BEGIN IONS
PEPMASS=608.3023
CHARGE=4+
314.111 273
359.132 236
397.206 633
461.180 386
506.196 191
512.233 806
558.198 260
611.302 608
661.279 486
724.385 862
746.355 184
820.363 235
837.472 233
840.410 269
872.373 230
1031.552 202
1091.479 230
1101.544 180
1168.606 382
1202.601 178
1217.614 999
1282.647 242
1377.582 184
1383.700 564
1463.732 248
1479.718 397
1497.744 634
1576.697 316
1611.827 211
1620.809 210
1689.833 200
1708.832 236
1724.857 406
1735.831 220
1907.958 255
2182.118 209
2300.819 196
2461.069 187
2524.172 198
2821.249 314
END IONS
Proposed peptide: FN[-17.0265]NFSLNLNTNHGHILVDYSK [30%]; or FNN[-17.0265]FSLNLNTNHGHILVDYSK [30%]; or FNNFSLN[-17.0265]LNTNHGHILVDYSK [10%]
The fragments leave the site open.
Assignments under the best match:
ion	m/z
b3	359.132
y3	397.206
b4	506.196
y4	512.233
y5	611.302
y6	724.385
b7	820.363
y7	837.472
y9	1031.552
y10	1168.606
y11	1282.647
y12	1383.700
y13-H2O	1479.718
y13	1497.744
b14-NH3	1576.697
y15	1724.857
y17-NH3	1907.958

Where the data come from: The sample comes from Mus musculus. Sample details: treatment: proximity-dependent biotinylation of Lima1 interactors; extract: anti-biotin antibody enrichment of biotinylated peptides. Cleavage enzyme: trypsin. These spectra were measured on timsTOF Pro. The software merged each recognised isotope cluster into one peak at charge 1.